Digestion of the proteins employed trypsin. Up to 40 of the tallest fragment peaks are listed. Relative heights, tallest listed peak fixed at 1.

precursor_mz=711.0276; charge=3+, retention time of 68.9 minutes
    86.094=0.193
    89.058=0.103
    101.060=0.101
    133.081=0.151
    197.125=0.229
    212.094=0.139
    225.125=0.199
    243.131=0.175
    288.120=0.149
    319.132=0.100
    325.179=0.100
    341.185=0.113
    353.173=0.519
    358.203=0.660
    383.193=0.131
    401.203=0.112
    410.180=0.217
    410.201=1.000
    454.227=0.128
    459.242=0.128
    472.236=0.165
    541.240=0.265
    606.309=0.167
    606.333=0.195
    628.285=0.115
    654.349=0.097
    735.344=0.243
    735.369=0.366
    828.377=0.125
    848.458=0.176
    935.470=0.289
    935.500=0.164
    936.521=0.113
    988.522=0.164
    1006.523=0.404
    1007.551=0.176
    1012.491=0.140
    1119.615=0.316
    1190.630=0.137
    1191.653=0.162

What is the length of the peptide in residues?
It has 20 residues.

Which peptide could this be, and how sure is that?
[Gln->pyro-Glu]-QIQGMSAELAIASLEFTPNK (very high)

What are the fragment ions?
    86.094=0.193 [imm. L/I]
    89.058=0.103 [?]
    101.060=0.101 [?]
    133.081=0.151 [?]
    197.125=0.229 [a2]
    212.094=0.139 [?]
    225.125=0.199 [b2]
    243.131=0.175 [?]
    288.120=0.149 [internal SAE]
    319.132=0.100 [?]
    325.179=0.100 [?]
    341.185=0.113 [y3-NH3]
    353.173=0.519 [?]
    358.203=0.660 [y3]
    383.193=0.131 [?]
    401.203=0.112 [internal SAEL]
    410.180=0.217 [?]
    410.201=1.000 [b4]
    454.227=0.128 [?]
    459.242=0.128 [y8-H2O++]
    472.236=0.165 [?]
    541.240=0.265 [b5]
    606.309=0.167 [?]
    606.333=0.195 [y5]
    628.285=0.115 [b6]
    654.349=0.097 [?]
    735.344=0.243 [?]
    735.369=0.366 [y6]
    828.377=0.125 [?]
    848.458=0.176 [y7]
    935.470=0.289 [y8]
    935.500=0.164 [?]
    936.521=0.113 [?]
    988.522=0.164 [y9-H2O]
    1006.523=0.404 [y9]
    1007.551=0.176 [?]
    1012.491=0.140 [b10]
    1119.615=0.316 [y10]
    1190.630=0.137 [y11]
    1191.653=0.162 [?]

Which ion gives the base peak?
Ion b4 is the peak at m/z 410.201: the first 4 residues (QIQG), charge 1+.